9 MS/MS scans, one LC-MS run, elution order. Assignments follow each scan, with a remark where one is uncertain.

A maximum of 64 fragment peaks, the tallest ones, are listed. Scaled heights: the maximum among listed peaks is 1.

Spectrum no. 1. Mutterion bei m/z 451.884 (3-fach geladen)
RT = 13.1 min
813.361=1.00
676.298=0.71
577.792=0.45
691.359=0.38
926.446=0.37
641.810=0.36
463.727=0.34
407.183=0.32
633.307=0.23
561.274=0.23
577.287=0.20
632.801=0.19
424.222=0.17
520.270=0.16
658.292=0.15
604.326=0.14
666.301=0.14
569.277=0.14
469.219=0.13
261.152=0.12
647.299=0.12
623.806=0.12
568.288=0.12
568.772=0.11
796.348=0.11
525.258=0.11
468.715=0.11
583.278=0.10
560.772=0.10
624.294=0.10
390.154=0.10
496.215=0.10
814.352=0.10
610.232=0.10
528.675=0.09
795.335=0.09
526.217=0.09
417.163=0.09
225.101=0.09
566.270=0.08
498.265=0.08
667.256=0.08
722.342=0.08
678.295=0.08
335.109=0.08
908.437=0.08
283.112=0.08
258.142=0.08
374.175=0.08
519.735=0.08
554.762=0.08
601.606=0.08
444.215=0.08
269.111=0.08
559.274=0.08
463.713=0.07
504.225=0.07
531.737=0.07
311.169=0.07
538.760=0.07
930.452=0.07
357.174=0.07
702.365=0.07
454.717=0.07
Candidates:
  AENLLHDHYGGK	99%
Cleavages seen: 9 of 11; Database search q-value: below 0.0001; Species: Homo sapiens; Measured neutral mass: 1352.630 Da
Peak annotations: [(261.152, "y3"), (357.174, "internal ENL"), (407.183, "y7 2+"), (424.222, "y4"), (454.717, "y8-H2O 2+"), (463.727, "y8 2+"), (520.270, "y9 2+"), (561.274, "y5"), (568.288, "y10-H2O 2+"), (568.772, "y10-NH3 2+"), (569.277, "y10-NH3 2+ iso1"), (577.287, "y10 2+"), (632.801, "y11-H2O 2+"), (633.307, "y11-NH3 2+"), (641.810, "y11 2+"), (658.292, "y6-H2O"), (676.298, "y6"), (796.348, "y7-NH3"), (813.361, "y7"), (908.437, "y8-H2O"), (926.446, "y8"), (930.452, "b8")]

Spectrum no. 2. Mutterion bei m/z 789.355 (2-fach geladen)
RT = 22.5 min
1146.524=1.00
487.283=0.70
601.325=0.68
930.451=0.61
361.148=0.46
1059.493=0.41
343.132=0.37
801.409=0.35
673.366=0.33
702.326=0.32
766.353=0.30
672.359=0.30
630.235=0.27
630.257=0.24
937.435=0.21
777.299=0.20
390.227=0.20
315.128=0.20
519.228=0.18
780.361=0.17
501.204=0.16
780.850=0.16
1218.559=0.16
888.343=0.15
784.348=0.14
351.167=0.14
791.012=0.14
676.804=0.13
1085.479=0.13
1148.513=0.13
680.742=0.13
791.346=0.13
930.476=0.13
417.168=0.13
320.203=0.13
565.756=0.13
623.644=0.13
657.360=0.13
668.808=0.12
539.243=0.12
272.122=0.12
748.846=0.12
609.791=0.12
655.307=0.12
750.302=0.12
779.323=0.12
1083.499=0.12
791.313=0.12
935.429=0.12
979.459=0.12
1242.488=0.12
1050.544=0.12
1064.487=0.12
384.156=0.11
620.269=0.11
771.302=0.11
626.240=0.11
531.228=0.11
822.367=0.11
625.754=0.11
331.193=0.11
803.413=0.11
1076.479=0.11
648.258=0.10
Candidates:
  SSWASEEEANPAATK	99%
Cleavages seen: 10 of 14; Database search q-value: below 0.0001; Species: Homo sapiens; Measured neutral mass: 1576.695 Da
Peak annotations: [(315.128, "internal EAN"), (343.132, "b3-H2O"), (361.148, "b3"), (390.227, "y4"), (487.283, "y5"), (501.204, "b5-H2O"), (519.228, "b5"), (601.325, "y6"), (630.257, "b6-H2O"), (648.258, "b6"), (672.359, "y7"), (702.326, "y13 2+"), (777.299, "b7"), (780.361, "p-H2O 2+"), (780.850, "p-NH3 2+"), (801.409, "y8"), (888.343, "b8-H2O"), (930.451, "y9"), (1059.493, "y10"), (1146.524, "y11"), (1242.488, "b12-NH3")]

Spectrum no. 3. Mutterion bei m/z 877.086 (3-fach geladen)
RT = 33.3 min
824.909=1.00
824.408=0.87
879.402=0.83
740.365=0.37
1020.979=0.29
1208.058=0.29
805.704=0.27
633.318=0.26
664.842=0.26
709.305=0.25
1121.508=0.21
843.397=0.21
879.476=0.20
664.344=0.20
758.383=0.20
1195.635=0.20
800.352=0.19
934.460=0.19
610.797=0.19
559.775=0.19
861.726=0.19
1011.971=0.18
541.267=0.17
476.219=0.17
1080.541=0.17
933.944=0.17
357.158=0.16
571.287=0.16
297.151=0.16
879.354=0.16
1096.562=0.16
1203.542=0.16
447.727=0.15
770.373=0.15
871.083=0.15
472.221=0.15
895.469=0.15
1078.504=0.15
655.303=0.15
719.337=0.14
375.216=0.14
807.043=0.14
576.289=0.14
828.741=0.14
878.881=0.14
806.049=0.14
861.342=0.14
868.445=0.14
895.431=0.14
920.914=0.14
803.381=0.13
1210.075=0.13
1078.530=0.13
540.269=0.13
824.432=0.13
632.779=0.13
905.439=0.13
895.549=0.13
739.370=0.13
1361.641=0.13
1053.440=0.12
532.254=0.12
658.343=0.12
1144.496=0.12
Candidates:
  LTC[Carbamidomethyl]TLSSGHSSYAIAWHQQQPEK	90%
Cleavages seen: 8 of 22; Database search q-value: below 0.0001; Species: Homo sapiens; Measured neutral mass: 2628.236 Da
Peak annotations: [(357.158, "b3-H2O"), (447.727, "y7 2+"), (476.219, "b4"), (532.254, "y8-NH3 2+"), (571.287, "b5-H2O"), (576.289, "y9 2+"), (739.370, "y6-H2O"), (740.365, "y6-NH3"), (871.083, "p-H2O 3+"), (905.439, "y15 2+"), (933.944, "y16 2+"), (1011.971, "y18-H2O 2+"), (1020.979, "y18 2+"), (1080.541, "y8"), (1208.058, "y21 2+")]

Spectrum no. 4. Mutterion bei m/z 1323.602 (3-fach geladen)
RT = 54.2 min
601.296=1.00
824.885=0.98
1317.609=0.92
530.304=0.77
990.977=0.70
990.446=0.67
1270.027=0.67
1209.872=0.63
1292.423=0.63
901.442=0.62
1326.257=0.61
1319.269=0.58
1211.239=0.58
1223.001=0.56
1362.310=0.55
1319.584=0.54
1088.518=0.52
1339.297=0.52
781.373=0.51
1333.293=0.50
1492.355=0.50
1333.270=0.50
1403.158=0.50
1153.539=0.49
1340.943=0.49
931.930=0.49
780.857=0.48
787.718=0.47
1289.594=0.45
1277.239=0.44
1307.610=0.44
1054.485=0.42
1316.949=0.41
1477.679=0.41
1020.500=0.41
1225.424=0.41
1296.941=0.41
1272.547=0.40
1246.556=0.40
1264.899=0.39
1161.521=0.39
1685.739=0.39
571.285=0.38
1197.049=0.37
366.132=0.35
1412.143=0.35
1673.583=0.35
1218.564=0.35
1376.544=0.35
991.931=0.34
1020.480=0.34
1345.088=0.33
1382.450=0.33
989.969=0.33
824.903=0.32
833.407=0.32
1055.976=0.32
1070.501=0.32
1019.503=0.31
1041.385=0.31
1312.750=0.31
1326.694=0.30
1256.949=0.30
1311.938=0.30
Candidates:
  SPPYGVPTTSTPYEGPTEEPFSSGGGGSVQGQSSEQLNR	50%
  PSPYGVPTTSTPYEGPTEEPFSSGGGGSVQGQSSEQLNR	10%
The order of two neighbouring residues is in doubt.
Measured neutral mass: 3967.784 Da
Peak annotations, taking the likeliest candidate: [(530.304, "y4"), (601.296, "b6"), (780.857, "y16 2+"), (781.373, "b8-H2O"), (833.407, "y7"), (989.969, "y20 2+"), (1054.485, "y21 2+"), (1070.501, "b11-H2O"), (1088.518, "b11"), (1246.556, "y25 2+"), (1317.609, "p-H2O 3+"), (1477.679, "b14")]

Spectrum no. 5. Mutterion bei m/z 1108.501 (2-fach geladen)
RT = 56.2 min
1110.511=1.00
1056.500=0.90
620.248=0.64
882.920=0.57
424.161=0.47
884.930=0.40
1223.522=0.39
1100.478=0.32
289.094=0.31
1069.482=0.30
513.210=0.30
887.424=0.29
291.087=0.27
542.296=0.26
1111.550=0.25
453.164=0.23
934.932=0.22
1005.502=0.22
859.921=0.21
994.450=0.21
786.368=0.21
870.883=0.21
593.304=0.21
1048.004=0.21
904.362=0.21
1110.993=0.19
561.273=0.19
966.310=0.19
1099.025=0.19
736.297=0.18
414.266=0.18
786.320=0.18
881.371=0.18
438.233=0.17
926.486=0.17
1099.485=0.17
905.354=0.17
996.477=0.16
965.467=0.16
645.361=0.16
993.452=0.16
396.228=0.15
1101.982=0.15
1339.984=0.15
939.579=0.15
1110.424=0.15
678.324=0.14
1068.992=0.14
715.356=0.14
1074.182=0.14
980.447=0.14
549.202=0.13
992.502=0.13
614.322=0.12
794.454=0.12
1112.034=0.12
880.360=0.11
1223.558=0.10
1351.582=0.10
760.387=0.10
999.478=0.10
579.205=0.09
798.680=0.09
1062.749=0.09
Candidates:
  GC[Carbamidomethyl]AYPAPYLDEYGETDPGLK	90%
Cleavages seen: 7 of 19; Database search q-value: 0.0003; Species: Homo sapiens; Measured neutral mass: 2214.987 Da
Peak annotations: [(289.094, "b3"), (414.266, "y4"), (549.202, "b5"), (620.248, "b6"), (880.360, "b8"), (882.920, "y16 2+"), (993.452, "b9"), (1099.485, "p-H2O 2+"), (1223.558, "y11")]

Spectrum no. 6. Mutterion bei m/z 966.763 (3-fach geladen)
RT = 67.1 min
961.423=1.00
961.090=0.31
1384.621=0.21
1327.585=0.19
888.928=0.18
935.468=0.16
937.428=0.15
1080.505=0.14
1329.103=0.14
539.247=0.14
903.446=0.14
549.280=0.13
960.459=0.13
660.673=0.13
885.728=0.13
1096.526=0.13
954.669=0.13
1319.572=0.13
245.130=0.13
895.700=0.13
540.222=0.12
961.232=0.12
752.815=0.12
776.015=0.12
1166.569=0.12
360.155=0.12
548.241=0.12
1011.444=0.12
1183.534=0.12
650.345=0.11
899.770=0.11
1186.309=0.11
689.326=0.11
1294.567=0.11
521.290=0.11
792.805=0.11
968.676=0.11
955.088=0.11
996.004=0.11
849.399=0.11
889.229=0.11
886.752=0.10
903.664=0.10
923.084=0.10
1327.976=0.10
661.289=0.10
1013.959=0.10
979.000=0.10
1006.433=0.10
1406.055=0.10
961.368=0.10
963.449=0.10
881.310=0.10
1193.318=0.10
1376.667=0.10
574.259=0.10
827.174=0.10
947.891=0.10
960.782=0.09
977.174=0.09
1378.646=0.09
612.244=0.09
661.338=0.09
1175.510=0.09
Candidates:
  MIDVDSLTDKEC[Carbamidomethyl]DWLNNYHLTC[Carbamidomethyl]R	90%
Cleavages seen: 10 of 22; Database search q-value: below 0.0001; Species: Homo sapiens; Measured neutral mass: 2897.267 Da
Peak annotations: [(245.130, "b2"), (360.155, "b3"), (539.247, "y8 2+"), (549.280, "y4"), (574.259, "b5"), (661.289, "b6"), (752.815, "b13-H2O 2+"), (849.399, "y6"), (923.084, "y22 3+"), (960.782, "p-H2O 3+"), (961.090, "p-NH3 3+"), (961.423, "p-NH3 3+ iso1"), (963.449, "y7"), (1175.510, "b19 2+"), (1327.585, "y21 2+"), (1376.667, "y10")]

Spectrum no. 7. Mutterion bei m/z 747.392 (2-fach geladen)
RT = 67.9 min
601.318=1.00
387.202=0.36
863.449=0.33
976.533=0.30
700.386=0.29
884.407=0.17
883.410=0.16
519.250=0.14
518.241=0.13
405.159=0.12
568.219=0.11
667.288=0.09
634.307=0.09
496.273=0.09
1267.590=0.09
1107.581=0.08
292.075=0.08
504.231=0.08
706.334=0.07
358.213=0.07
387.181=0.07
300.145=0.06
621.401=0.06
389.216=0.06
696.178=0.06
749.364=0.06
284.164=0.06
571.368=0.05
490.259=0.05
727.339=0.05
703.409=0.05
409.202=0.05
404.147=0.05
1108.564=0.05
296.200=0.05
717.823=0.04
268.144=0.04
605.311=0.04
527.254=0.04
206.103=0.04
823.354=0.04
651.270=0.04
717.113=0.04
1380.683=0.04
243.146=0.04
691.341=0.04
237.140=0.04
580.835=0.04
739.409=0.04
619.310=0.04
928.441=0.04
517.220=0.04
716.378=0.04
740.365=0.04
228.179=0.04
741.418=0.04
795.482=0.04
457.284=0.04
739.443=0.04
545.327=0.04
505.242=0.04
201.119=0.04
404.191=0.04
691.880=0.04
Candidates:
  ILC[Carbamidomethyl]MLYVPVEEK	99%
Cleavages seen: 7 of 11; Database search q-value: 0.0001; Species: Homo sapiens; Measured neutral mass: 1492.769 Da
Peak annotations: [(292.075, "internal C[Carbamidomethyl]M"), (387.181, "y3-H2O"), (387.202, "b3"), (405.159, "internal LC[Carbamidomethyl]M"), (518.241, "b4"), (601.318, "y5"), (634.307, "y10 2+"), (700.386, "y6"), (863.449, "y7"), (976.533, "y8"), (1107.581, "y9"), (1267.590, "y10"), (1380.683, "y11")]

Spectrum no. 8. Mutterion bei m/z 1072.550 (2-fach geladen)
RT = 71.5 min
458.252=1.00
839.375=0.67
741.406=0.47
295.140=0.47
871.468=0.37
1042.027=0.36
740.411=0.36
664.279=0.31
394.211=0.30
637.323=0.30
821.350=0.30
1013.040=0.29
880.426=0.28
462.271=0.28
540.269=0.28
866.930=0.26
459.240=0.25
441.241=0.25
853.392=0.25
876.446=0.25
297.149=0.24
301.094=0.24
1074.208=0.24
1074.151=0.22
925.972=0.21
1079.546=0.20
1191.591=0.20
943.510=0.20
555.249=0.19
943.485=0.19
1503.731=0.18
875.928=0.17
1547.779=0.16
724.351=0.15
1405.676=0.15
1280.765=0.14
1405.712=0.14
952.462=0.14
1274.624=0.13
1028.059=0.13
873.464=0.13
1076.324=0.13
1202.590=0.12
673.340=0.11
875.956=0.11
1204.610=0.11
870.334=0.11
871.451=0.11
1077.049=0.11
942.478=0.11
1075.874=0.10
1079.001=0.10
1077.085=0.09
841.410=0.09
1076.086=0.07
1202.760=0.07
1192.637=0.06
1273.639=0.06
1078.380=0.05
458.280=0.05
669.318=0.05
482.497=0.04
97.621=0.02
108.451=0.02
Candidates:
  FFVLC[Carbamidomethyl]GDLIHAMPGKPWR	99%
Cleavages seen: 10 of 17; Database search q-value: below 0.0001; Species: Homo sapiens; Measured neutral mass: 2143.085 Da
Peak annotations: [(295.140, "b2"), (394.211, "b3"), (458.252, "y3"), (637.323, "b11 2+"), (724.351, "b6"), (740.411, "y6"), (821.350, "b7-H2O"), (839.375, "b7"), (866.930, "y15-H2O 2+"), (871.468, "y7"), (875.956, "y15 2+"), (952.462, "b8"), (1079.546, "y9"), (1192.637, "y10"), (1202.590, "b10"), (1273.639, "b11")]

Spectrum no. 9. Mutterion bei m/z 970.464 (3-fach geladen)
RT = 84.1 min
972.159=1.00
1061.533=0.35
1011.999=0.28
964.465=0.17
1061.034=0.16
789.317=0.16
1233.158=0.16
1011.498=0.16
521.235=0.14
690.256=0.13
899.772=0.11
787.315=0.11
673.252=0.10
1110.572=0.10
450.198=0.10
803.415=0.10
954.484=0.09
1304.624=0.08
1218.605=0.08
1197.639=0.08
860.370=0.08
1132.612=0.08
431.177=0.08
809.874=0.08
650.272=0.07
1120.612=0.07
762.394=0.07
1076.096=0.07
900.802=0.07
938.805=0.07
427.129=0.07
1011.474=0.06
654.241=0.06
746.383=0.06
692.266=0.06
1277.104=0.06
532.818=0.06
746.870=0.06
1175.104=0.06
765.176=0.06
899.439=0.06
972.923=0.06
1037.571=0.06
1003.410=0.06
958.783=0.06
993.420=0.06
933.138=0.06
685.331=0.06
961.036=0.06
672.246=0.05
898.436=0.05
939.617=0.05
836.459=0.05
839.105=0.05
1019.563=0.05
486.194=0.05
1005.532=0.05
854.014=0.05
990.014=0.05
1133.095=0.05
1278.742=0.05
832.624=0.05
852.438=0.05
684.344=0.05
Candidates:
  VDSGDSEVVDGLMLQHITLLMC[Carbamidomethyl]SAYR	90%
Cleavages seen: 11 of 25; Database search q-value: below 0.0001; Species: Homo sapiens; Measured neutral mass: 2908.370 Da
Peak annotations: [(431.177, "internal DSEV"), (672.246, "b7-H2O"), (690.256, "b7"), (746.870, "y12 2+"), (787.315, "y6"), (789.317, "b8"), (803.415, "y13 2+"), (898.436, "b17 2+"), (964.465, "p-H2O 3+"), (1003.410, "b10"), (1011.498, "y17 2+"), (1011.999, "y17 2+ iso1"), (1061.034, "y18 2+"), (1061.533, "y18 2+ iso1"), (1110.572, "y19 2+"), (1175.104, "y20 2+"), (1218.605, "y21 2+"), (1304.624, "y23 2+")]

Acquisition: The sample was prepared from Homo sapiens. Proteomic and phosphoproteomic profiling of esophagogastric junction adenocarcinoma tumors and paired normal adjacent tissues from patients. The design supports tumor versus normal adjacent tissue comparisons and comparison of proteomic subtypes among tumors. Sample conditions: material: esophagogastric junction tissue. Digestion was done with trypsin. Instrument | autoflex.